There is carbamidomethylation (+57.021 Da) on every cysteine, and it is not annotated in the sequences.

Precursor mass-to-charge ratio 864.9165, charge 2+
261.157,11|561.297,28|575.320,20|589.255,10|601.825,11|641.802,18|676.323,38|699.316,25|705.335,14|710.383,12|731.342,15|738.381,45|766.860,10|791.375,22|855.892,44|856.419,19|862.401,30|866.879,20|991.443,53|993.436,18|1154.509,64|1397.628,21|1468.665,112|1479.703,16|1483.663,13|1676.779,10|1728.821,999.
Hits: {"FLADKYEWDVSEAR": "99%"}
Modified residues: none; Monoisotopic mass: 1727.8155 Da; Matched intensity: 89%; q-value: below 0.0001; Observed mass: 1727.818 Da
Matched peaks:
- 1728.821: precursor
- 1468.665: y12
- 1154.509: y9
- 991.443: y8
- 738.381: b6
- 676.323: y6
- 862.401: y7
- 561.297: y5
- 699.316: y11++
- 791.375: y13++
- 1397.628: y11
- 575.320: b5
- 641.802: y10++
- 1483.663: b12
- 710.383: a6
- 261.157: b2

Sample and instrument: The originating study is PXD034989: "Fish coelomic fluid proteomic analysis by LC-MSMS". Enzyme used for proteolysis: trypsin. Acquisition instrument: timsTOF Pro.